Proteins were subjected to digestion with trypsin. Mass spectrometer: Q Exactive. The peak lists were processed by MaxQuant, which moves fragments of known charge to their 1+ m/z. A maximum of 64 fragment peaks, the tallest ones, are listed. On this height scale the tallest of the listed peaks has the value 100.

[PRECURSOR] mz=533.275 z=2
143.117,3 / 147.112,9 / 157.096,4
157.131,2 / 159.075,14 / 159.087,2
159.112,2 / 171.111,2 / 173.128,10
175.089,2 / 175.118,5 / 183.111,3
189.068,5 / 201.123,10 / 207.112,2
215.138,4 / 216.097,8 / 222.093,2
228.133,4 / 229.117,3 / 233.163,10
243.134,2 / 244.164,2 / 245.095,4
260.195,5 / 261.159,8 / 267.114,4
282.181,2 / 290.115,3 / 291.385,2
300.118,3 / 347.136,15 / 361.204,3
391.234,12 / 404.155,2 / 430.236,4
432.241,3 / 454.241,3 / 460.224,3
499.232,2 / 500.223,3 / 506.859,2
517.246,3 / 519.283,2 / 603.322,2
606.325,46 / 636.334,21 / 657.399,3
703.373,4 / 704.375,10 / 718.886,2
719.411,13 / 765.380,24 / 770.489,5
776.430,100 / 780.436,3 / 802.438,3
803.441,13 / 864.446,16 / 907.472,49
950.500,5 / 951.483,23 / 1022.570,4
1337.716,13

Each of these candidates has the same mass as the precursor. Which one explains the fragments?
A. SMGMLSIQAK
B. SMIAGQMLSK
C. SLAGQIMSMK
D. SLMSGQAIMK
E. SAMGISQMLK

Choose E, SAMGISQMLK.

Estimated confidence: almost certain, 99%
Fragment matches: 776.43 [y7] | 907.47 [y8] | 606.33 [y5] | 347.14 [b4] | 159.08 [b2] | 719.41 [y6] | 391.23 [y3] | 201.12 [int. IS] | 173.13 [int. IS-CO] | 147.11 [y1] | 216.10 [int. SQ] | 189.07 [int. MG] | 260.20 [y2] | 460.22 [b5] | 290.12 [b3] | 454.24 [y8^2] | 183.11 [int. IS-H2O] | 143.12 [int. GI-CO] | 171.11 [int. GI]